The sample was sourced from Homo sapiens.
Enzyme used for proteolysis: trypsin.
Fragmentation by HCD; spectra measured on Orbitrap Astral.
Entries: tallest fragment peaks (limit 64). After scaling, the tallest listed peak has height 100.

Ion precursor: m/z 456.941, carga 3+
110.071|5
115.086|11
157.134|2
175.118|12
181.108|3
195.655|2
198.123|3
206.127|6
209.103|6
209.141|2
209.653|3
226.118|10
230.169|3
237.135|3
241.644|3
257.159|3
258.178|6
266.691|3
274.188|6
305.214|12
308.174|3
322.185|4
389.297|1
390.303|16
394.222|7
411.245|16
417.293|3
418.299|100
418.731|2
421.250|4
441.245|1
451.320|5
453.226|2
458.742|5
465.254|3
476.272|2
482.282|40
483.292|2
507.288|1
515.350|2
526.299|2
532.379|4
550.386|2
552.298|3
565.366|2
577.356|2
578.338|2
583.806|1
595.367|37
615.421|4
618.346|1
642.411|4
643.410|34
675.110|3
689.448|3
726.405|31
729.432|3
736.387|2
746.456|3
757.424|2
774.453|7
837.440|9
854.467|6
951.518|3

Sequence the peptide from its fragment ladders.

Converting the precursor at m/z 456.941 (3+) to neutral mass gives 1367.801 Da.

y series, reading in from the C-terminus, initial value water plus a proton (19.018):
y1 175.118: +156.100 = R
y2 274.188: +99.070 = V
y3 411.245: +137.057 = H
y4 482.282: +71.037 = A
y5 595.367: +113.085 = L/I
y6 726.405: +131.038 = M
y7 854.467: +128.062 = Q
y8 951.518: +97.051 = P
Subtracting the last y ion from MH+: 417.29 = L/I with the terminal +304.21

b ions, from the N-terminus, starting at a proton (1.007):
b1 418.299: +417.292 = L/I with the terminal +304.21
b2 515.350: +97.051 = P
b3 643.410: +128.060 = Q
b4 774.453: +131.043 = M

For the matched peptide, [+304.2071]-LPQMLAHVR, the calculated mass is 1367.803 Da. Telling L from I takes more than these masses.

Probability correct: 99%
Peak annotations:
  175.12 y1
  274.19 y2
  411.25 y3
  206.13 y3^2
  482.28 y4
  241.64 y4^2
  595.37 y5
  726.41 y6
  854.47 y7
  951.52 y8
  418.30 b1
  515.35 b2
  643.41 b3
  774.45 b4
  257.16 y2-NH3
  394.22 y3-NH3
  465.25 y4-NH3
  578.34 y5-NH3
  837.44 y7-NH3
  757.42 b4-NH3
  390.30 a1
  615.42 a3
  746.46 a4
  181.11 int. AH-CO
  198.12 int. PQ-CO
  209.10 int. AH
  209.14 int. HV-CO
  226.12 int. PQ
  237.14 int. HV
  308.17 int. AHV
  322.19 int. LAH
  453.23 int. MLAH
  110.07 immonium H
  305.21 cleaved tag